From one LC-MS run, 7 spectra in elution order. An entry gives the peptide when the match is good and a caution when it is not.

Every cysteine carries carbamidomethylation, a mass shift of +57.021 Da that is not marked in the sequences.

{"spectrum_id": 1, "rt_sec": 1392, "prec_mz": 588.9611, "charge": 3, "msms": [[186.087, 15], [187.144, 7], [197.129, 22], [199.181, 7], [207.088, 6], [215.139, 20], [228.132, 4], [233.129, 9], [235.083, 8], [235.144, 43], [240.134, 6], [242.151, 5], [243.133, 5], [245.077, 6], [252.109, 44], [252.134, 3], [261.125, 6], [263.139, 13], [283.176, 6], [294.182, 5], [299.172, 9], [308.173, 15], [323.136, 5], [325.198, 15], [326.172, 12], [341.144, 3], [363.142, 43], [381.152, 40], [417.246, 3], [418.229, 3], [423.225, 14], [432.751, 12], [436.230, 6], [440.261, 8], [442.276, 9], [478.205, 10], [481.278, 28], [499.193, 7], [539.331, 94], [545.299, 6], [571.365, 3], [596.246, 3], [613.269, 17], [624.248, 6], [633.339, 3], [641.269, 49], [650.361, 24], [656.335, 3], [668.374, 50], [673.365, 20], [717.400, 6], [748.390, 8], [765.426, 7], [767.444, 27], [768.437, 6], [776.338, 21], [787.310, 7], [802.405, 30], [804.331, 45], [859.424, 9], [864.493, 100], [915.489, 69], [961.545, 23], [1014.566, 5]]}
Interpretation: HNEPYYPPVEPARPV
Conf.: 0.99
Share of listed intensity explained: 69%
Fragment matches:
864.493 y8
539.331 y5
668.374 y6
641.269 b5
804.331 b6
252.109 b2
363.142 b3-H2O
381.152 b3
481.278 y9++
767.444 y7
650.361 y6-H2O
961.545 y9
197.129 y2-H2O
776.338 a6
215.139 y2
613.269 a5
325.198 int(PAR)
423.225 int(PPVE)
432.751 y8++
326.172 int(PVE)
478.205 b4
233.129 int(PY-CO)
442.276 y4
235.083 b2-NH3
748.390 y13-H2O++
787.310 b6-NH3
624.248 b5-NH3
261.125 int(PY)
294.182 int(PPV)
323.136 int(NEP-H2O)
341.144 int(NEP)

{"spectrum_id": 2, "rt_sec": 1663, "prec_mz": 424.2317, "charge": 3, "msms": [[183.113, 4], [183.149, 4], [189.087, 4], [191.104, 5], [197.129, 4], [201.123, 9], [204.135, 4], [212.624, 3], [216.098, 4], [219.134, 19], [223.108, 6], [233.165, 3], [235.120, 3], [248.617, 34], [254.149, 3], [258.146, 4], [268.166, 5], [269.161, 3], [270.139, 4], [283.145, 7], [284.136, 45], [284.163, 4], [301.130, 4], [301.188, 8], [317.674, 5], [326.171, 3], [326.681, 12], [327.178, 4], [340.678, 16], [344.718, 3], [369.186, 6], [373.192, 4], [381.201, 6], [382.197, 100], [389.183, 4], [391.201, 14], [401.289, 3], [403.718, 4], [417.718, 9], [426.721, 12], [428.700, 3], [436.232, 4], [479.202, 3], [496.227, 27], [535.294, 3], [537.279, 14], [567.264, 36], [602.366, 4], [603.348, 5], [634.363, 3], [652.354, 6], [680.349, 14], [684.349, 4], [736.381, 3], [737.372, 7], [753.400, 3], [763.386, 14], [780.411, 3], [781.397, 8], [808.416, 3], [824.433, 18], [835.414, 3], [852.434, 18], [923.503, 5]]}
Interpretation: RSHDALTAVTSL
Conf.: 0.99
Share of listed intensity explained: 70%
Fragment matches:
382.197 b7-H2O++
284.136 b5++
567.264 b5
248.617 b4++
496.227 b4
219.134 y2
824.433 a8
852.434 b8
340.678 b6++
763.386 b7-H2O
680.349 b6
391.201 b7++
426.721 b8++
201.123 y2-H2O
417.718 b8-H2O++
781.397 b7
381.201 b3
652.354 a6
191.104 b3++
189.087 int(TS)
835.414 b8-NH3
753.400 a7
479.202 b4-NH3

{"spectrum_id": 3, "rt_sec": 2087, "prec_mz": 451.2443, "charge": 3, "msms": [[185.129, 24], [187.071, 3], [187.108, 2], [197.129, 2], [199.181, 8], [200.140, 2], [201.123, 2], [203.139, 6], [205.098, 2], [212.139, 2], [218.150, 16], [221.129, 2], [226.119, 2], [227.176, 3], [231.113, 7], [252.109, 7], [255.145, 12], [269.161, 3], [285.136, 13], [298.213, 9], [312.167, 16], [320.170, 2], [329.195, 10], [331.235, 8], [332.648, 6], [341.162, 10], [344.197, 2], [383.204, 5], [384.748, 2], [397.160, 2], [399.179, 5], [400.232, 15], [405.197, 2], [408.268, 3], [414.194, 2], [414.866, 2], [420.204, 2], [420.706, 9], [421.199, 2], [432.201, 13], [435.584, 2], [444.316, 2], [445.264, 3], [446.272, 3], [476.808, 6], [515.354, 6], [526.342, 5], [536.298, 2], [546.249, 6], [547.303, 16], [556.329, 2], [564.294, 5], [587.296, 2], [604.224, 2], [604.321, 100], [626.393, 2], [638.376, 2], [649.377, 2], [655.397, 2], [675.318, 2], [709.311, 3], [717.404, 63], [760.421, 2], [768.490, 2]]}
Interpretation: FFHNYQALLAK
Conf.: 0.90
Share of listed intensity explained: 13%
Fragment matches:
218.150 y2
432.201 b3
331.235 y3
515.354 y5
546.249 b4
709.311 b5
414.194 b3-H2O
444.316 y4
626.393 y6-NH3
201.123 y2-NH3
200.140 y2-H2O

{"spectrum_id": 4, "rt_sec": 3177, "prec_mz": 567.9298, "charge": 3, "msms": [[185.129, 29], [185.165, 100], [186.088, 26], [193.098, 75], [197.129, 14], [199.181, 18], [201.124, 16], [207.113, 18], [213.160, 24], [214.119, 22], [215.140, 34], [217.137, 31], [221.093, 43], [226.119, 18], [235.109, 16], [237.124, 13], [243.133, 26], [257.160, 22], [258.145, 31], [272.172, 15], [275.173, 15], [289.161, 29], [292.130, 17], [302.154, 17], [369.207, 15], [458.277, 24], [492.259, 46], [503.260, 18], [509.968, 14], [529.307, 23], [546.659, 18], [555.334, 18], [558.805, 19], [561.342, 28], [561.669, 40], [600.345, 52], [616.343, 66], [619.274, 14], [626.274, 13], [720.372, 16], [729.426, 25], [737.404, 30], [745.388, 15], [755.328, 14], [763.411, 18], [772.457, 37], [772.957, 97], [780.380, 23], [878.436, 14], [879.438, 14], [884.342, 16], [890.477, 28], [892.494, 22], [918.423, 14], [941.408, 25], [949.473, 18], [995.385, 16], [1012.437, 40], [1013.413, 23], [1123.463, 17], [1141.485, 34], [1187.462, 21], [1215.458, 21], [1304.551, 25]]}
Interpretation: IVNAYEAWEEAEQK with a sodium ion in place of a proton (+21.982 Da); the site is not settled
Conf.: 0.90
Fragment matches:
185.165 a2
1012.437 y8
1141.485 y9
258.145 y2-NH3
1304.551 y10
941.408 y7
213.160 b2
257.160 y2-H2O
1123.463 y9-H2O
275.173 y2
755.328 y6
626.274 y5

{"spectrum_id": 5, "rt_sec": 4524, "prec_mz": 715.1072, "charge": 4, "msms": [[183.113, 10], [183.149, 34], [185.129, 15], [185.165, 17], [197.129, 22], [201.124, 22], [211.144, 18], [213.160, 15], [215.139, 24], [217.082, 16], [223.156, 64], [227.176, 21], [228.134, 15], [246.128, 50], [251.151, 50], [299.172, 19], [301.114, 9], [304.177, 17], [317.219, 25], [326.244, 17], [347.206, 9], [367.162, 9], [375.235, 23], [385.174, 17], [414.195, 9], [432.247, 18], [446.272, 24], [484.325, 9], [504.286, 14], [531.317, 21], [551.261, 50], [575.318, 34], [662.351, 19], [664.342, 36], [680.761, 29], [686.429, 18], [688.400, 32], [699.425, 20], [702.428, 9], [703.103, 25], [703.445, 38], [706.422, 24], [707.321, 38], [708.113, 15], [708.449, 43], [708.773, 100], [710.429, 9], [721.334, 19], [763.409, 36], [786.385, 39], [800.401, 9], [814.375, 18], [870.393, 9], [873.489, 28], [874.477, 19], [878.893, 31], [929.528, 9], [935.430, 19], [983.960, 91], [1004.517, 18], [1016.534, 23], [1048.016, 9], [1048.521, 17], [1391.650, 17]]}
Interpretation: HIAGGDLVKPIEVDGSNEMGQLAESLR plus a sodium ion in place of a proton (+21.982 Da), site not determined
Conf.: 0.90
Fragment matches:
983.960 y18++
223.156 a2
551.261 b6
251.151 b2
707.321 y13++
763.409 b8
664.342 b7
575.318 y5
183.149 int(PI-CO)
688.400 y6
878.893 y16++
873.489 y8
375.235 y3
201.124 int(SL)
299.172 int(GQL)
935.430 y17++
874.477 b9-NH3
211.144 int(PI)
814.375 y15++
1004.517 y9
304.177 b3-H2O
185.165 int(LV-CO)
1048.521 y19++ 13C
217.082 int(ES)
213.160 int(LV)
185.129 int(IA)
504.286 y4
183.113 int(SL-H2O)
870.393 y16-NH3++
301.114 int(AGGD)
1048.016 y19++

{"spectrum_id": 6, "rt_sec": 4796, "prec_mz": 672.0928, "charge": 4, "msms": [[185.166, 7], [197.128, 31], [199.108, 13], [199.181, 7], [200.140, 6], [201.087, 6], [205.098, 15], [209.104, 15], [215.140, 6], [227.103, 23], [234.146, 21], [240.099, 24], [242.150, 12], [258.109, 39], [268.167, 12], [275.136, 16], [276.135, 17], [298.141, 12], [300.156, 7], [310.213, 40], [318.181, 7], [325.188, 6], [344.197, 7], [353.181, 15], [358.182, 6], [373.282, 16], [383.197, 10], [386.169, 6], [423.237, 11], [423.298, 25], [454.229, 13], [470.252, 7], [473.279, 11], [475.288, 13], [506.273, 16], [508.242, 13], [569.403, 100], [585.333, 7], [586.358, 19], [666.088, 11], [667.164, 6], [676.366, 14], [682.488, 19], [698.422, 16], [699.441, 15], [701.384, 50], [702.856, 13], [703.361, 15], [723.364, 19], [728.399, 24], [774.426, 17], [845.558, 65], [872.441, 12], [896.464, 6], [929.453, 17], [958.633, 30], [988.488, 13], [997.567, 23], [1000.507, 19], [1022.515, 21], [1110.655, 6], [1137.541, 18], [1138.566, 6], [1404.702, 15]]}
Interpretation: LGFAIAHALDNSAPAVDGIEPELQSK plus a sodium ion in place of a proton (+21.982 Da), site not determined
Conf.: 0.40
Fragment matches:
701.384 y6
1022.515 y9
234.146 y2
1137.541 y10
703.361 y13++ 13C
1404.702 y13
988.488 y19++
702.856 y13++
475.288 y4
344.197 y3-H2O
318.181 b3

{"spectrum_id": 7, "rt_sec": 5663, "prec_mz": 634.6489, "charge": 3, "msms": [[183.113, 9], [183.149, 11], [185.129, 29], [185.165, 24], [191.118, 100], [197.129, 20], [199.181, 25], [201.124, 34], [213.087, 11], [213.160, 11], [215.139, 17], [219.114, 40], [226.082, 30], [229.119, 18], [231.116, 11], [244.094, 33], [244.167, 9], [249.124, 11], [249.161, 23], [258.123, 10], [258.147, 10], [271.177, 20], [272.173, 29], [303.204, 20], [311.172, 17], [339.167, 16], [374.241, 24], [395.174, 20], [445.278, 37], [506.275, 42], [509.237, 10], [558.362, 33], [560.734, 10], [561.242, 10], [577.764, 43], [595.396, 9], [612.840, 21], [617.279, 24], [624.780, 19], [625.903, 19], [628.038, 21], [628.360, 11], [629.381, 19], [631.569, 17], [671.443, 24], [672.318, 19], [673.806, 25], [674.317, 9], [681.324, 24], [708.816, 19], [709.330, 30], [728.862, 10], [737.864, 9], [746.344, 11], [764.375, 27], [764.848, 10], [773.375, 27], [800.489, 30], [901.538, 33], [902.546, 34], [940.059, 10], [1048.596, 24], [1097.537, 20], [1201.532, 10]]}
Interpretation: ENLALLDEVEQAAHALK with a calcium ion in place of two protons (+37.947 Da); the site is not settled
Conf.: 0.40
Fragment matches:
244.094 b2
226.082 b2-H2O
773.375 y14++
764.375 y14-H2O++
681.324 y12++
624.780 y11++
672.318 y12-H2O++
339.167 b3-H2O
728.862 y13-H2O++
737.864 y13++

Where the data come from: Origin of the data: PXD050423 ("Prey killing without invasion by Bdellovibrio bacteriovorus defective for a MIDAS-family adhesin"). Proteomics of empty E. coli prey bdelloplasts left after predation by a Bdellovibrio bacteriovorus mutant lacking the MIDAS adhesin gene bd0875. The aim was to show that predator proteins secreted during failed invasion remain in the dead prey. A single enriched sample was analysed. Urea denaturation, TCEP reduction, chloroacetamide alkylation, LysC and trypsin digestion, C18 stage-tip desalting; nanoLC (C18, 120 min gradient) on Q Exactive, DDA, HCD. Conditions of this sample: organism: Escherichia coli prey with Bdellovibrio bacteriovorus predator; strain: B. bacteriovorus HD100 Δbd0875 on E. coli S17-1; material: empty bdelloplasts enriched by Percoll gradient; genotype: predator deletion of bd0875 (MIDAS adhesin). The protease here was trypsin. Which instrument and fragmentation? Q Exactive and HCD.